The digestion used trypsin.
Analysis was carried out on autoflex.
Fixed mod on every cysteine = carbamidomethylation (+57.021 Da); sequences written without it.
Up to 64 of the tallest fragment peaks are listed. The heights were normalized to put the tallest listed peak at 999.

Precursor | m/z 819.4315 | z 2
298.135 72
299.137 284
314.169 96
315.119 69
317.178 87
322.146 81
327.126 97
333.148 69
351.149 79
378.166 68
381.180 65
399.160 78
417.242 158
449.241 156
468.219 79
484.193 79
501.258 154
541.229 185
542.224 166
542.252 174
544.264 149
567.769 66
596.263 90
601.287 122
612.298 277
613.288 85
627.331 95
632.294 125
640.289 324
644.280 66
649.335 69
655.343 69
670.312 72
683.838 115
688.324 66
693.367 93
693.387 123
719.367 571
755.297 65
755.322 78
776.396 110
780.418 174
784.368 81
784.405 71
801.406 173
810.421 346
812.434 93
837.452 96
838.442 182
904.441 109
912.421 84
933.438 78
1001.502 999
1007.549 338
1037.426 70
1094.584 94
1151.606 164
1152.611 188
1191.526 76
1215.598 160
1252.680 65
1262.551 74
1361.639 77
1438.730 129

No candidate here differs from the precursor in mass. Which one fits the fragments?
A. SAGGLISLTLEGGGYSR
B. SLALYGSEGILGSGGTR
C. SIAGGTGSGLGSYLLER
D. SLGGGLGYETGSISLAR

Option C, SIAGGTGSGLGSYLLER.

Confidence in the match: confident
Marked peaks: 719.367 y15 2+; 810.421 precursor-H2O 2+; 1007.549 y9; 1152.611 y11 iso1; 780.418 y6; 801.406 b10; 1151.606 y11; 417.242 y3; 544.264 b7; 693.387 y5; 683.838 y14 2+; 837.452 y7; 1094.584 y10; 613.288 b8-H2O; 670.312 b9-H2O; 655.343 y13 2+; 688.324 b9